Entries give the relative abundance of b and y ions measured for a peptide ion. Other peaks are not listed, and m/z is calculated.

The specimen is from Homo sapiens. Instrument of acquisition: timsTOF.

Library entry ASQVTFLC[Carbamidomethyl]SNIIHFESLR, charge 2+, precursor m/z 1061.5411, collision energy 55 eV
-----
287.1350; 999 [b3]
375.2350; 285 [y3]
386.2034; 395 [b4]
487.2511; 290 [b5]
504.2776; 546 [y4]
634.3195; 337 [b6]
651.3461; 645 [y5]
747.4036; 70 [b7]
788.4050; 52 [y6]
901.4890; 267 [y7]
907.4342; 290 [b8]
1108.5092; 52 [b10]
1128.6160; 116 [y9]
1215.6481; 273 [y10]
1375.6787; 308 [y11]
1488.7628; 157 [y12]
-----

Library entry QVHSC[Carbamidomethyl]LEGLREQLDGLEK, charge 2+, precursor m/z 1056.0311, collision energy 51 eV
-----
276.1554; 616 [y2]
446.2609; 999 [y4]
561.2878; 560 [y5]
854.3825; 663 [b7]
1087.5742; 103 [y9]
1386.7223; 196 [y12]
-----

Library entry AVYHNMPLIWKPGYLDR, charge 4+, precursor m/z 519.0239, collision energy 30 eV
-----
293.1426; 128 [b5^2]
403.2299; 703 [y3]
424.7349; 801 [y7^2]
471.2350; 232 [b4]
566.2933; 523 [y4]
585.2780; 320 [b5]
623.3148; 279 [y5]
679.3850; 180 [y11^2]
716.3185; 308 [b6]
720.3675; 999 [y6]
744.9052; 401 [y12^2]
848.4625; 285 [y7]
1034.5417; 349 [y8]
1147.6259; 383 [y9]
1357.7627; 290 [y11]
-----

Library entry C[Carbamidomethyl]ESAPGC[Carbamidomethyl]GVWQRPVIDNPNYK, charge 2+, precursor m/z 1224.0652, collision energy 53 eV
-----
290.0805; 914 [b2]
310.1761; 865 [y2]
448.1497; 865 [b4]
521.2719; 597 [y4]
635.3148; 999 [y5]
750.3417; 244 [y6]
819.2760; 779 [b8]
1215.6481; 268 [y10]
-----

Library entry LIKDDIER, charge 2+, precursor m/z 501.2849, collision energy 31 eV
-----
304.1616; 250 [y2]
417.2456; 311 [y3]
470.2973; 169 [b4]
532.2725; 375 [y4]
585.3243; 174 [b5]
647.2995; 771 [y5]
698.4083; 66 [b6]
775.3945; 999 [y6]
888.4785; 159 [y7]
-----

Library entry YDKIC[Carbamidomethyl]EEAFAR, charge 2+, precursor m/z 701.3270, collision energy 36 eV
-----
246.1561; 516 [y2]
393.2245; 503 [y3]
407.1925; 258 [b3]
464.2616; 596 [y4]
520.2766; 258 [b4]
593.3042; 165 [y5]
680.3073; 463 [b5]
722.3468; 318 [y6]
882.3774; 999 [y7]
938.3924; 199 [b7]
995.4615; 655 [y8]
1156.4979; 291 [b9]
1238.5834; 357 [y10]
-----

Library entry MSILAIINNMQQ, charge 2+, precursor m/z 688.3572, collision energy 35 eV
-----
275.1350; 859 [y2]
332.1638; 492 [b3]
406.1755; 591 [y3]
445.2479; 999 [b4]
516.2850; 352 [b5]
629.3691; 359 [b6]
634.2614; 70 [y5]
747.3454; 450 [y6]
860.4294; 317 [y7]
970.5390; 492 [b9]
1101.5795; 450 [b10]
-----

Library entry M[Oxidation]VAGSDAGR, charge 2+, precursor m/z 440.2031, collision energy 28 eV
-----
318.1482; 718 [b3]
375.1697; 363 [b4]
418.2045; 690 [y4]
462.2017; 999 [b5]
505.2365; 409 [y5]
562.2580; 718 [y6]
648.2657; 436 [b7]
-----